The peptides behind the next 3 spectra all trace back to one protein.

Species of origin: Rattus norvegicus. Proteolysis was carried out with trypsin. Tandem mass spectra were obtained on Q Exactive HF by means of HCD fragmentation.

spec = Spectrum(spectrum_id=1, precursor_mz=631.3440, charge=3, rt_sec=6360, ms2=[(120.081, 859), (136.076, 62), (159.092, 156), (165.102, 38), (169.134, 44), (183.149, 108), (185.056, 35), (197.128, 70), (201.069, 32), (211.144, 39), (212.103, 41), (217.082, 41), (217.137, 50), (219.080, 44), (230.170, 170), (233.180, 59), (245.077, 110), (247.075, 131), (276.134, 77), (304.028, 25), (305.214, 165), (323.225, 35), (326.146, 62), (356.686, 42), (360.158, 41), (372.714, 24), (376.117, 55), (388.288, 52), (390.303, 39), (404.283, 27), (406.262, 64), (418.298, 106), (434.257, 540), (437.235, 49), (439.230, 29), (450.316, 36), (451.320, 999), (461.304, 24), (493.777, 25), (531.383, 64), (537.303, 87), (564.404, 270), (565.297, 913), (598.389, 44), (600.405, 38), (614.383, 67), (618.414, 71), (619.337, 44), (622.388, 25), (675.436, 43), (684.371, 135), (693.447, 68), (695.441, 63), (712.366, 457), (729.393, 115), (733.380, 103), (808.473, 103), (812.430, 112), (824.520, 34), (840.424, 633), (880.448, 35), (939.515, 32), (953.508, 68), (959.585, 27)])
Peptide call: [TMTpro]-EMFQIMDEIK[TMTpro] [confident, 99%]
What each peak is: y1 at 451.320, b2 at 565.297, Imm-F at 120.081, b4 at 840.424, b1 at 434.257, b3 at 712.366, y2 at 564.404, intact tag at 305.214, a3 at 684.371, internal-MD at 247.075, a4 at 812.430, internal-DE at 245.077, y4 at 808.473, a2 at 537.303, internal-FQ at 276.134, b5 at 953.508, y3 at 693.447, a1 at 406.262, internal-MDE at 376.117, internal-MD-CO at 219.080, y3-H2O at 675.436, internal-IMD at 360.158, internal-DE-CO at 217.082, y5 at 939.515

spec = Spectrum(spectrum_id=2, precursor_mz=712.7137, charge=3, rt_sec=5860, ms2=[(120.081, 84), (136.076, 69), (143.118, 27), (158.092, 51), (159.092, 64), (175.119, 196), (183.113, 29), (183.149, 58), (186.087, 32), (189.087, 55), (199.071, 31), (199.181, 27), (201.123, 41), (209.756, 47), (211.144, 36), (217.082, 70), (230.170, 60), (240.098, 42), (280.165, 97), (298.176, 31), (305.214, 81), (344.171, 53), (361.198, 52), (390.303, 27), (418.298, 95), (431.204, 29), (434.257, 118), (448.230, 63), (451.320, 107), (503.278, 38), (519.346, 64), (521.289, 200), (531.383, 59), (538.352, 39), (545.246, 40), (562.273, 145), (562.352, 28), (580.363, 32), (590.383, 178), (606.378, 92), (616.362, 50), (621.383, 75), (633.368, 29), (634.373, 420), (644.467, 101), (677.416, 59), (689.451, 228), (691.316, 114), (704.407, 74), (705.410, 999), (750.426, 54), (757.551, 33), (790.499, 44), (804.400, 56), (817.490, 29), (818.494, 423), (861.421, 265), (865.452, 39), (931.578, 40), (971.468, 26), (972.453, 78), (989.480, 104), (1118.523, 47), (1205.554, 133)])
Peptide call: [TMTpro]-ESLALISEQGLENSWR [confident, 99%]
What each peak is: b4 at 705.410, b5 at 818.494, b3 at 634.373, y7 at 861.421, b2 at 521.289, y1 at 175.119, y4 at 562.273, y10 at 1205.554, b1 at 434.257, y5 at 691.316, y8 at 989.480, a3 at 606.378, intact tag at 305.214, y8-NH3 at 972.453, internal-SE at 217.082, Imm-W at 159.092, y3 at 448.230, a4 at 677.416, y6 at 804.400, internal-SE-CO at 189.087, y2-NH3 at 344.171, y2 at 361.198, y1-NH3 at 158.092, b3-H2O at 616.362, y9 at 1118.523, a5 at 790.499, internal-SL at 201.123, y4-NH3 at 545.246, b6 at 931.578, b2-H2O at 503.278, internal-QG at 186.087, internal-SE-H2O at 199.071, internal-SL-H2O at 183.113, y3-NH3 at 431.204, y8-H2O at 971.468
Probably mixed in: [TMTpro]-LTAVPLSALVDEPVHIR, 3+, precursor 712.09. Ions: b2 at 519.346, b3 at 590.383, y5 at 621.383, b4 at 689.451, y6 at 750.426, y7 at 865.452

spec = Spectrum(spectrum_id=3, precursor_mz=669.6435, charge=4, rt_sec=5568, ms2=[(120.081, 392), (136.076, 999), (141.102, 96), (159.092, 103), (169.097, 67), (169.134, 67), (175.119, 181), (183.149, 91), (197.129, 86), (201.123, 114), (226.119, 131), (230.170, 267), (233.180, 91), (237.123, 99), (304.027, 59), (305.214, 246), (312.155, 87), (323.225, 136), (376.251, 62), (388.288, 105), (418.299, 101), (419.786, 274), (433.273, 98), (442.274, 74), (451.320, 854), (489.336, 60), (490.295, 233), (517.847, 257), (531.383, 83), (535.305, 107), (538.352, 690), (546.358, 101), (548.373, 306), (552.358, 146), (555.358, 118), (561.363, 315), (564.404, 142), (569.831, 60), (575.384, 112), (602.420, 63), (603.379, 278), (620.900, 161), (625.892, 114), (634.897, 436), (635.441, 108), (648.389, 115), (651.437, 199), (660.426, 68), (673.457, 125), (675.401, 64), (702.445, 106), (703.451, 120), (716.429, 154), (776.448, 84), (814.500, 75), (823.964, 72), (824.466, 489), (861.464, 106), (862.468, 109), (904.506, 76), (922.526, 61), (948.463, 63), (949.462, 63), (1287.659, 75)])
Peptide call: [TMTpro]-TK[TMTpro]PVSFYTDITYLSK[TMTpro] [confident, 99%]
What each peak is: Imm-Y at 136.076, y1 at 451.320, y2 at 538.352, b9++ at 824.466, b6++ at 634.897, Imm-F at 120.081, b5++ at 561.363, b2++ at 419.786, b4++ at 517.847, intact tag at 305.214, y3 at 651.437, b7++ at 716.429, b5-H2O++ at 552.358, internal-LS at 201.123, b6-H2O++ at 625.892, y12-NH3++ at 862.468, internal-PV at 197.129, y4 at 814.500, internal-PV-CO at 169.134, b11-H2O++ at 922.526

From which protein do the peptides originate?
Alanine--glyoxylate aminotransferase (Agxt, P09139).

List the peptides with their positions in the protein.
EMFQIMDEIK (74-83), TKPVSFYTDITYLSK (257-271), ESLALISEQGLENSWR (296-311).

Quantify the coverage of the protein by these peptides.
Together they cover 41 out of 414 residues (10%).